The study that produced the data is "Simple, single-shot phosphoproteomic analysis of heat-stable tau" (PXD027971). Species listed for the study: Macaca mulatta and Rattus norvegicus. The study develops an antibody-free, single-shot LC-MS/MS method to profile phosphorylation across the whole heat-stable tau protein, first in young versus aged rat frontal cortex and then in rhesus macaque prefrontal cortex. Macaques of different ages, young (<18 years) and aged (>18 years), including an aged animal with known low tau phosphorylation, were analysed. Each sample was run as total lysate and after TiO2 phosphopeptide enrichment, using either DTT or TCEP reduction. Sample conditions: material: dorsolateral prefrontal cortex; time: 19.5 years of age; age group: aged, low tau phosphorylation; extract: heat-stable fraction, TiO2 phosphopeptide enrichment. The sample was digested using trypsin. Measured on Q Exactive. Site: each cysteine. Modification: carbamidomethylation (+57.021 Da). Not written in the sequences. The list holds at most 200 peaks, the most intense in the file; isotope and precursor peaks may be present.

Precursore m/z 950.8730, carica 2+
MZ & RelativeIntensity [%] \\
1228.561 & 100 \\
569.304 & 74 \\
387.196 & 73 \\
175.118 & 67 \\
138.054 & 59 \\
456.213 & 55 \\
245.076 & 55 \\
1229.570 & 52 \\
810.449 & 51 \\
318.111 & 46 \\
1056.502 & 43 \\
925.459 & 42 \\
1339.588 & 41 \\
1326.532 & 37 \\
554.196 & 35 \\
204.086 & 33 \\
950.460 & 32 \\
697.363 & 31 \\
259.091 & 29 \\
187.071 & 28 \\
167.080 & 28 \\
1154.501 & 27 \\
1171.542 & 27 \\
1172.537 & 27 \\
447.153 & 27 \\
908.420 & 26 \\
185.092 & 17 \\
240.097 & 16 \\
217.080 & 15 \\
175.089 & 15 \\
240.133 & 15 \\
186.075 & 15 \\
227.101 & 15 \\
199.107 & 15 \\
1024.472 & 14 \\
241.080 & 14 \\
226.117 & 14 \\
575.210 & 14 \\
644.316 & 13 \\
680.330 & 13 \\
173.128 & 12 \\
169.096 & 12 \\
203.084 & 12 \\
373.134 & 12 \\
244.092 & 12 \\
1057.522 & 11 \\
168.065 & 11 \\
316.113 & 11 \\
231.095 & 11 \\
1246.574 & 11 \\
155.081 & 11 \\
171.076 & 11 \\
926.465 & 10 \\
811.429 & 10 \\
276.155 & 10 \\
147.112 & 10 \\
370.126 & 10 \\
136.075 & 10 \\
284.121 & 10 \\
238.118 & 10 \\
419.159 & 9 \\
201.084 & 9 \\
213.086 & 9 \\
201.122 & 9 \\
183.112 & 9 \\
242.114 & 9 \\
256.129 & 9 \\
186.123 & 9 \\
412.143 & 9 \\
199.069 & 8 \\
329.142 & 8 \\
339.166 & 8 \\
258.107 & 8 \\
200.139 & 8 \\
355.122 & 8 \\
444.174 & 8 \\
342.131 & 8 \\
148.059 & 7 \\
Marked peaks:
175.12	y1
387.20	y3
554.20	y4
908.42	y7
1326.53	y11
203.08	b2
318.11	b3
447.15	b4
575.21	b5
456.21	y4-H3PO4
569.30	y5-H3PO4
697.36	y6-H3PO4
810.45	y7-H3PO4
1056.50	y9-H3PO4
1171.54	y10-H3PO4
1228.56	y11-H3PO4
175.09	a2
419.16	a4
185.09	internal PD-CO
187.07	internal AD
213.09	internal PD
217.08	internal DE-CO
240.10	internal EQ-H2O
245.08	internal DE
258.11	internal EQ
316.11	internal ADE
355.12	internal DEQ-H2O
373.13	internal DEQ
1172.54	y10-H3PO4 13C
1229.57	y11-H3PO4 13C
First choice: MADEQGDMDLQIS(ph)PDR
Posterior probability: 0.99
Molecular formula: C72H118N21O33PS2 | Calculated mass: 1899.7380 Da | Mass error: -3.4 ppm | Bond coverage: 8 of 15 | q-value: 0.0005 | Observed mass: 1899.731 Da